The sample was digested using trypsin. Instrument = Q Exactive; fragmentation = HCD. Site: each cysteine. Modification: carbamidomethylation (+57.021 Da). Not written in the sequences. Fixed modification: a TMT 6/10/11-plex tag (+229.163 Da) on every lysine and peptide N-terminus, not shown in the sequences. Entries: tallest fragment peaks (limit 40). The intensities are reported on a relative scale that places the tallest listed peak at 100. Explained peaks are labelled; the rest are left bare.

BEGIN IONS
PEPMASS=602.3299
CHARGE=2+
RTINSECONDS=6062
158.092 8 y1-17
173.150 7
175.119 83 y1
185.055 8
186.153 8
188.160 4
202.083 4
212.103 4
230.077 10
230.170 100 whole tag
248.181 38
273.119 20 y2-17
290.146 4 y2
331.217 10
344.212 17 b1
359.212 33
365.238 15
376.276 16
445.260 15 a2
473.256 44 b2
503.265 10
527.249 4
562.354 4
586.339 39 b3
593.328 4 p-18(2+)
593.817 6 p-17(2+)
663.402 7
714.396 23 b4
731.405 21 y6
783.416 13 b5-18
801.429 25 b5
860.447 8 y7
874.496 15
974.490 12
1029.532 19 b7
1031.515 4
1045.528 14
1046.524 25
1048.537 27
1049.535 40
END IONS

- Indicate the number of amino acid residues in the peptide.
  8 amino acid residues.

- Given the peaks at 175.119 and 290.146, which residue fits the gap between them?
  The spacing comes out at 115.027. That corresponds to aspartate (D), residue mass 115.027.

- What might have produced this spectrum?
  NEIQSIDR
Estimated confidence: firm, 99%

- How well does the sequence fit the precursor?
  With a calculated m/z of 602.3302, the error comes to -0.5 ppm.

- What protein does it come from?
  Peroxidasin homolog (PXDN, Q92626), residues 120 to 127.

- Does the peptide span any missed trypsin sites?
  None present.